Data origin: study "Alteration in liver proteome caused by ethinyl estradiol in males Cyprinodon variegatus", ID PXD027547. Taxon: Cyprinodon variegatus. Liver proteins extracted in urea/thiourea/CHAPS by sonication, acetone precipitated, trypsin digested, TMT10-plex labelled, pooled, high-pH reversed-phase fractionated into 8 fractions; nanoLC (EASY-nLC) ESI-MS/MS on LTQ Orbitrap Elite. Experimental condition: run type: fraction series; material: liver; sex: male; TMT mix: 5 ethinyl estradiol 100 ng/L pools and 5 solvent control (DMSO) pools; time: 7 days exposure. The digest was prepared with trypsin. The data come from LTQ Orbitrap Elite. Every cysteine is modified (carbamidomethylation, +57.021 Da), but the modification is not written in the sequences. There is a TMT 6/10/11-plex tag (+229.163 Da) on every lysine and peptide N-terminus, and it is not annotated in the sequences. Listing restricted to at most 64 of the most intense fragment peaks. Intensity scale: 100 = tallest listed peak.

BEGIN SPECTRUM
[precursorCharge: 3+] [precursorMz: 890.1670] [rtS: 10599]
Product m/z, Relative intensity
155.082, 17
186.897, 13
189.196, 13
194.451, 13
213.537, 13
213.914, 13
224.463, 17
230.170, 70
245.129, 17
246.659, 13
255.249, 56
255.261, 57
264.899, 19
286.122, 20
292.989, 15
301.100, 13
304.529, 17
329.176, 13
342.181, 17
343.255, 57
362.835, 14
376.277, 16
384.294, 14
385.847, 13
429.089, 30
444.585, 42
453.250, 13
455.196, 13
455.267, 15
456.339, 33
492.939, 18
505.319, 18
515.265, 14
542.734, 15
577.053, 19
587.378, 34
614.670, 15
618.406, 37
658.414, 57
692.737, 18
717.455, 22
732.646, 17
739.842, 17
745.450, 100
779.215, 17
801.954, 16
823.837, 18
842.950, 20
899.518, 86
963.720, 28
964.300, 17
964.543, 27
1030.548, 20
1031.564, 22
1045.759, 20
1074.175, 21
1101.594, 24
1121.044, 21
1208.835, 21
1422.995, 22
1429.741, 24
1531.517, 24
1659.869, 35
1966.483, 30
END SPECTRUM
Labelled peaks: 376.277 [y1]; 505.319 [y2]; 618.406 [y3]; 343.255 [b1]; 456.339 [b2]; 587.378 [b3]; 658.414 [b4]; 745.450 [b5]; 899.518 [b7]; 1030.548 [b8]; 1101.594 [b9]; 717.455 [a5]; 286.122 [internal-PGM]; 342.181 [internal-PPF]; 455.267 [internal-IPPF]; 230.170 [intact tag]
Peptide: ILMASPGMAIPPFLMNHLEK
Confidence in the match: near certain, 99%
PTMs: only the fixed ones
Molecular formula: C117[13C]8H204N26[15N]2O29S3
Monoisotopic mass: 2667.4720 Da
Mass error: +2.7 ppm
Share of listed intensity explained: 39%
Bond coverage: 11 of 19
From protein: Sidoreflexin (A0A3Q2D955)
Observed mass: 2667.479 Da